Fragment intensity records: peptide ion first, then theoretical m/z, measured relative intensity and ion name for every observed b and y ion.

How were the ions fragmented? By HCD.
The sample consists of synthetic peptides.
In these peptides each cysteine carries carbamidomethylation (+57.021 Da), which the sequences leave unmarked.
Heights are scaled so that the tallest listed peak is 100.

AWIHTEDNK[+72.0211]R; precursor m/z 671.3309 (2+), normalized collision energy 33
175.119	23	y1
258.124	76	b2
375.235	4	y2
484.217	3	b8++
486.231	72	y7++
489.278	21	y3
508.267	5	b4
542.773	12	y8++
604.305	15	y4
609.314	5	b5
635.812	4	y9++
733.348	31	y5
834.395	100	y6
967.427	4	b8
971.454	85	y7
1084.538	28	y8

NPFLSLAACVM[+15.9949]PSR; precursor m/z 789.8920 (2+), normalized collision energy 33
175.119	27	y1
212.103	44	b2
359.171	100	b3
359.204	37	y3
472.255	23	b4
506.239	14	y4
559.287	13	b5

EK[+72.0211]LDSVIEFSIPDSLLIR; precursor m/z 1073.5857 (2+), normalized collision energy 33
175.119	15	y1
288.203	5	y2
330.166	39	b2
401.287	5	y3
443.250	16	b3
514.371	3	y4
558.277	7	b4
601.403	52	y5
645.309	5	b5
716.430	3	y6
744.377	9	b6
813.483	100	y7
857.461	3	b7
926.567	22	y8
986.504	2	b8
1013.599	49	y9
1133.573	1	b9
1160.667	57	y10
1220.604	1	b10
1289.710	69	y11
1402.794	89	y12
1501.862	16	y13
1588.895	17	y14
1703.921	17	y15
1817.005	9	y16

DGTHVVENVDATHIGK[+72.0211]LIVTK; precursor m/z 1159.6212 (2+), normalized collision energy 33
147.113	11	y1
248.160	15	y2
347.229	15	y3
411.162	100	b4
460.313	12	y4
510.231	98	b5
609.299	46	b6
738.342	22	b7
830.535	17	y7
1080.678	12	y9

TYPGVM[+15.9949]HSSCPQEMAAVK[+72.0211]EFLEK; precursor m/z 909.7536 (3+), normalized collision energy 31
147.113	49	y1
265.118	33	b2
276.155	30	y2
389.239	35	y3
419.193	12	b4
482.771	17	y7++
488.713	2	b9++
518.290	6	y8++
536.308	22	y4
568.729	18	b10++
665.350	36	y5
796.405	29	y13++
846.844	1	b15++
865.467	58	y6
889.387	7	b8
963.453	11	y16++
964.535	28	y7
1031.982	5	y17++
1035.572	100	y8
1106.609	37	y9
1170.011	2	b20++
1183.545	4	y20++
1232.071	7	y21++
1233.503	1	b11
1237.650	26	y10
1366.692	31	y11
1494.751	12	y12

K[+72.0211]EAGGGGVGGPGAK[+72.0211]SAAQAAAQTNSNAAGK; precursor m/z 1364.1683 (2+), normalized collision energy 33
204.134	54	y2
275.171	54	y3
330.166	41	b2
346.208	86	y4
401.203	45	b3
460.251	50	y5
547.283	78	y6
661.326	46	y7
728.357	41	b8
762.374	81	y8
785.379	30	b9
890.433	81	y9
961.470	100	y10
1032.507	82	y11
1103.544	80	y12
1302.640	30	y14
1354.660	28	b15
1460.709	67	y16

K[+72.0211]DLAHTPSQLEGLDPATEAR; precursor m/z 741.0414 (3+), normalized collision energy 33
175.119	9	y1
246.156	13	y2
316.150	6	b2
322.672	12	y6++
369.693	2	b6++
375.199	3	y3
380.185	2	y7++
429.234	4	b3
461.735	5	b8++
476.246	6	y4
500.271	2	b4
525.764	13	b9++
547.283	7	y5
582.306	5	b10++
637.330	5	b5
644.336	100	y6
675.338	2	b12++
738.378	20	b6
759.363	22	y7
872.447	6	y8
873.439	1	b16++
922.463	8	b8
929.469	33	y9
1050.521	25	b9
1058.511	16	y10
1163.605	6	b10
1171.595	5	y11
1349.670	5	b12
1483.739	1	y14
1577.781	2	b14

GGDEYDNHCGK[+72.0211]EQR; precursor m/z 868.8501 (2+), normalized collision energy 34
175.119	57	y1
230.077	52	b3
303.178	59	y2
689.358	100	y5

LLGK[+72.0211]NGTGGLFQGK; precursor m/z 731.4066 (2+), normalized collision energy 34
147.113	72	y1
204.134	55	y2
227.175	39	b2
332.193	41	y3
479.261	47	y4
484.313	15	b4
592.345	11	y5
649.367	13	y6
706.388	52	y7
807.436	25	y8
864.457	75	y9
978.500	100	y10
1235.638	69	y12

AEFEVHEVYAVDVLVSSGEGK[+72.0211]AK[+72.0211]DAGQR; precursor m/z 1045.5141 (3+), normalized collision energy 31
175.119	66	y1
201.087	17	b2
303.178	4	y2
348.155	22	b3
357.166	5	b6++
360.199	39	y3
409.212	3	y7++
431.236	38	y4
537.781	12	y9++
546.263	53	y5
588.272	8	b10++
637.806	30	b11++
674.329	4	y12++
695.320	100	b12++
717.845	10	y13++
744.854	4	b13++
746.379	36	y6
817.416	62	y7
842.368	10	b7
894.446	11	b16++
941.436	29	b8
1017.532	9	y8
1074.554	46	y9
1195.082	10	b22++
1260.618	10	y11
1274.605	13	b11
1388.172	9	b25++
1389.632	22	b12
1416.682	3	b26++
1434.682	77	y13
1480.712	63	b27++
1488.701	20	b13
1533.750	2	y14
1601.785	2	b14
1646.834	5	y15
1700.853	21	b15
1787.885	11	b16
1860.930	3	y17

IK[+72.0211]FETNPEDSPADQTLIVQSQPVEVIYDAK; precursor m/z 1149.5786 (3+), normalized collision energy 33
147.113	19	y1
218.150	27	y2
314.207	74	b2
333.177	21	y3
461.276	24	b3
496.240	52	y4
590.318	12	b4
609.324	36	y5
708.393	16	y6
805.409	26	b6
837.435	15	y7
1031.504	10	b8
1033.556	100	y9
1248.647	27	y11
1376.706	24	y12
1475.774	29	y13
1588.858	10	y14

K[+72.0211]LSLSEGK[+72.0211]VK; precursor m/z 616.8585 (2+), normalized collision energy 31
147.113	9	y1
246.181	6	y2
314.207	24	b2
360.200	2	y6++
401.239	29	b3
416.742	1	y7++
446.297	3	y3
503.319	16	y4
514.324	1	b4
632.361	9	y5
719.393	34	y6
832.477	21	y7
919.509	100	y8
1032.594	17	y9
1086.604	1	b9